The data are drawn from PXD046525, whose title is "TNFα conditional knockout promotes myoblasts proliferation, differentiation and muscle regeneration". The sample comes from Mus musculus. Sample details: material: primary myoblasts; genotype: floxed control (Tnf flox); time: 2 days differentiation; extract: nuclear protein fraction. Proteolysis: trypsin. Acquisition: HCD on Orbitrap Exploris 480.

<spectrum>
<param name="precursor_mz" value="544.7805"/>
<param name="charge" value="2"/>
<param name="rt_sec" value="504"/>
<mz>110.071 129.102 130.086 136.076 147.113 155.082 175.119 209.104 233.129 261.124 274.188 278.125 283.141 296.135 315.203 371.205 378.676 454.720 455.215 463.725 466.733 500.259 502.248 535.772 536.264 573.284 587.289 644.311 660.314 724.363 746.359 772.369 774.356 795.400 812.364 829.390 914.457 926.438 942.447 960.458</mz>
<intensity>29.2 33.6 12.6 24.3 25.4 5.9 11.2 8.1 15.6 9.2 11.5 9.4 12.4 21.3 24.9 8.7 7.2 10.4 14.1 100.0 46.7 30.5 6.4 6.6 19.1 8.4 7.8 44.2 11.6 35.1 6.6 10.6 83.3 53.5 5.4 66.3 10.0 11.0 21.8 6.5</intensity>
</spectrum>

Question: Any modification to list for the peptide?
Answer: No modifications to list.

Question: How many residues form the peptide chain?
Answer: 10 residues.

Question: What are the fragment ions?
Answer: y1 (147.113) | y3 (315.203) | y9^2 (466.733) | b3 (371.205) | b4 (502.248) | b5 (573.284) | b6 (660.314) | b7 (774.356) | b9 (942.447) | y1-H2O (129.102) | y1-NH3 (130.086) | b7-H2O^2 (378.676) | a7 (746.359) | a9 (914.457) | p-H2O^2 (535.772) | p-NH3^2 (536.264) | internal NPA (283.141)

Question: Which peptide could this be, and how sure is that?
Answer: RVDMASNPAK
Conf.: 99%
Not ruled out: none

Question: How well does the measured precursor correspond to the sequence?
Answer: Calculated m/z 544.7795 implies an error of +1.9 ppm.

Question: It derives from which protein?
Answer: Tenascin (Tnc, Q80YX1), residues 877 to 886.

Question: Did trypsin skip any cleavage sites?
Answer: 1 left uncut: after R1.